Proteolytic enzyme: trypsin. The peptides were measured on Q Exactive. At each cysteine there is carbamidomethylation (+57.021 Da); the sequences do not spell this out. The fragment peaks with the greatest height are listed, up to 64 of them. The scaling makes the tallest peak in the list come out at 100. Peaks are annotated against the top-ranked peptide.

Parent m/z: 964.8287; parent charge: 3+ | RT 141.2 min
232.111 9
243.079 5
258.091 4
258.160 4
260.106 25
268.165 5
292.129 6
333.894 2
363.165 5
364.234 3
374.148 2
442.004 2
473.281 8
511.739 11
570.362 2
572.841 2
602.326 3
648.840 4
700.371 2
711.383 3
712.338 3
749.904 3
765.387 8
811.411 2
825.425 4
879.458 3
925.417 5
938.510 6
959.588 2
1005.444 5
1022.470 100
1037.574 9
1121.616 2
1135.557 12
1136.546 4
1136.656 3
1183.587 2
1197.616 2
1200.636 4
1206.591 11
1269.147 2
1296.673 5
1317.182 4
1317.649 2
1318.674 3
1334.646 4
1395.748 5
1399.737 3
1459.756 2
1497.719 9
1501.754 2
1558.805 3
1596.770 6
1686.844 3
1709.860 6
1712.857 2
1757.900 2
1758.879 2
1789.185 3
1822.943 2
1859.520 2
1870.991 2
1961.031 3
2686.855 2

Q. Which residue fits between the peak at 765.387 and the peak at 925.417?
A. Measured gap 160.030 versus residue mass 160.031: a match to cysteine (C) with carbamidomethylation.

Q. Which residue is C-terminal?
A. It is arginine (R).

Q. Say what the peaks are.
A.
y8: 1022.470
b2: 260.106
y9: 1135.557
y8^2: 511.739
y10: 1206.591
a2: 232.111
y12: 1497.719
y4: 473.281
y6: 765.387
y13: 1596.770
int. YQ: 292.129
y14: 1709.860
b12: 1296.673
int. YQA: 363.165
b13: 1395.748
y8-NH3: 1005.444
y7: 925.417
int. PC: 258.091
y23^2: 1317.182
b12^2: 648.840
y11: 1334.646
int. PSYIHL: 711.383
int. IHL: 364.234
b15: 1686.844
b16^2: 879.458
b14: 1558.805
y5: 602.326
b17: 1870.991
y15: 1822.943
b16: 1757.900
int. CVGG: 374.148
b11: 1183.587

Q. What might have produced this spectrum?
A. VCVGGPSYIHLLVYQALPCYEGQLR, 0.90